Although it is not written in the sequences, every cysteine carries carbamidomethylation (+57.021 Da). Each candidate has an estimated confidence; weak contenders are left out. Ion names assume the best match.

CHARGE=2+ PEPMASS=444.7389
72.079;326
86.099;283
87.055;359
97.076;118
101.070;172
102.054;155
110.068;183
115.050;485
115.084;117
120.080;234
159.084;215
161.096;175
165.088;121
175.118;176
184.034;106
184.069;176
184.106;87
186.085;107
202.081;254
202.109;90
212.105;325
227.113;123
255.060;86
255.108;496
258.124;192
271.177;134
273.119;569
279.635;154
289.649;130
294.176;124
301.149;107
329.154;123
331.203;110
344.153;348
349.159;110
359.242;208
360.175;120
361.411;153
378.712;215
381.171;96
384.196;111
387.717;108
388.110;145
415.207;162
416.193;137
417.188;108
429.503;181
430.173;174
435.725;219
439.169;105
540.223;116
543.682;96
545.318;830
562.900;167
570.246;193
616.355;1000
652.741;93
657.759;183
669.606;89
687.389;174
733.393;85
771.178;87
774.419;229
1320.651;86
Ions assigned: imm. L/I at 86.099 | a1 at 87.055 | b1 at 115.050 | y1 at 175.118 | b2-H2O at 184.069 | b2 at 202.081 | b3-H2O at 255.108 | int. AW at 258.124 | y2-NH3 at 271.177 | b3 at 273.119 | b4 at 344.153 | y3 at 359.242 | y7-H2O++ at 378.712 | y7++ at 387.717 | int. SAAW at 416.193 | p-H2O++ at 435.725 | y4 at 545.318 | y5 at 616.355 | y6 at 687.389 | y7 at 774.419
Suggested sequence: (carb)-ASAAWALR (0.90)
PTMs: carbamylation on the N-terminus | Calculated mass: 887.4614 Da | Error: +2.1 ppm | Matched intensity: 52% | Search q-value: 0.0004 | Source protein: HEAT repeat domain-containing protein (HFX_1018, I3R3C6) | Protein positions: 369-376

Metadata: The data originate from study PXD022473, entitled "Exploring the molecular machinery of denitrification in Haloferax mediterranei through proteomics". The sample was prepared from Haloferax mediterranei ATCC 33500. Conditions of this sample: strain: R-4 (ATCC 33500); material: membrane fraction (detergent micelles); genotype: wild type; treatment: anaerobic with 50 mM nitrate (denitrifying); time: 6 days anaerobic incubation; medium: 20% salt water with 0.5% yeast extract; extract: Triton X-100 solubilised membrane proteins; method: reversed-phase peptide LC, positive ESI QTOF, Auto MS/MS. The peptides come from proteins digested with trypsin. Fragmentation method: CID.